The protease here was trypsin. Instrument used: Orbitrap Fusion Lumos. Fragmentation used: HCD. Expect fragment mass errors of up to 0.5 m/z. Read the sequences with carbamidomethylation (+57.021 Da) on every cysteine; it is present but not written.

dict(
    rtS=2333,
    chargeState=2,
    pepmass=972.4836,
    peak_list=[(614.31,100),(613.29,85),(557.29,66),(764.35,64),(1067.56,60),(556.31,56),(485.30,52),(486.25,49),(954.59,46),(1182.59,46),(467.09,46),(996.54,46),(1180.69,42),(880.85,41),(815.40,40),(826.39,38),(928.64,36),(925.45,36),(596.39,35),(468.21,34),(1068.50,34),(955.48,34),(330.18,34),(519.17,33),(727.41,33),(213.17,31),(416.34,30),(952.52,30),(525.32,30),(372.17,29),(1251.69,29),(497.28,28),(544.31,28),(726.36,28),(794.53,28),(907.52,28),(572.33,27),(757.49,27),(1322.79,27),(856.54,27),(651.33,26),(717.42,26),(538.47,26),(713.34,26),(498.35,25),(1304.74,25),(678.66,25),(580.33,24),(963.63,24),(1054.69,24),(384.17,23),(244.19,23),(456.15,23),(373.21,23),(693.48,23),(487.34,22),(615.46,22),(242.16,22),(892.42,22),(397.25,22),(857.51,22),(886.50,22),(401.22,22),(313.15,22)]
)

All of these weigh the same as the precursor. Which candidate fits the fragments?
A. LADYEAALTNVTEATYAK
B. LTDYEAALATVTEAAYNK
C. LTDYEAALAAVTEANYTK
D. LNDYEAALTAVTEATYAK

C

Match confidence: 99%
Matched peaks:
313.15: b3-NH3
330.18: b3
525.32: y4
596.39: y5
717.42: y14-H2O 2+
726.36: y14 2+
764.35: b7
826.39: y7
856.54: y16-H2O 2+
925.45: y8
963.63: precursor-H2O 2+
996.54: y9
1067.56: y10
1068.50: y10 isotope
1180.69: y11
1251.69: y12
1304.74: y13-H2O
1322.79: y13